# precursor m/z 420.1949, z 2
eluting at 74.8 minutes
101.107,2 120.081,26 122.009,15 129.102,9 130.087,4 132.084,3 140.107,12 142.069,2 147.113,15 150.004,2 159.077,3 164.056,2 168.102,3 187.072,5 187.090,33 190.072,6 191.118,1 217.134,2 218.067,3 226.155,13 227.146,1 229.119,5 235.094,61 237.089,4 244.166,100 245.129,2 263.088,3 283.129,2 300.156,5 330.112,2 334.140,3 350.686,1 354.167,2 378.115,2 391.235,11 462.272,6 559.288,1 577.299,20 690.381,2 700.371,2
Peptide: C[Methylthio]LDAFPK
Assignment confidence: 0.99
Modified residues: methylthio (MMTS) blocking on C1
Theoretical neutral mass: 838.3717 Da
Precursor error: +4.2 ppm
Bonds covered: 6 of 6
Protein: Glutathione S-transferase class-mu 26 kDa isozyme (P08515)
Specificity: one end was not made by the enzyme
Order taken from the database: none
Matched peaks: 147.11 [y1], 244.17 [y2], 391.24 [y3], 462.27 [y4], 577.30 [y5], 690.38 [y6], 263.09 [b2], 378.12 [b3], 129.10 [y1-H2O], 130.09 [y1-NH3], 226.16 [y2-H2O], 559.29 [y5-H2O], 122.01 [a1], 235.09 [a2], 159.08 [internal DA-CO], 187.07 [internal DA], 217.13 [internal FP-CO], 229.12 [internal LD], 245.13 [internal FP], 300.16 [internal LDA], 334.14 [internal DAF], 101.11 [K immonium], 120.08 [F immonium]

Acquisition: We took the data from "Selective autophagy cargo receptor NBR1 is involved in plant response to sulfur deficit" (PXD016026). Derived from Arabidopsis thaliana. The sample: treatment: sulfur sufficient. Protease used: trypsin. The instrument was LTQ Orbitrap Velos, and the fragmentation method was HCD.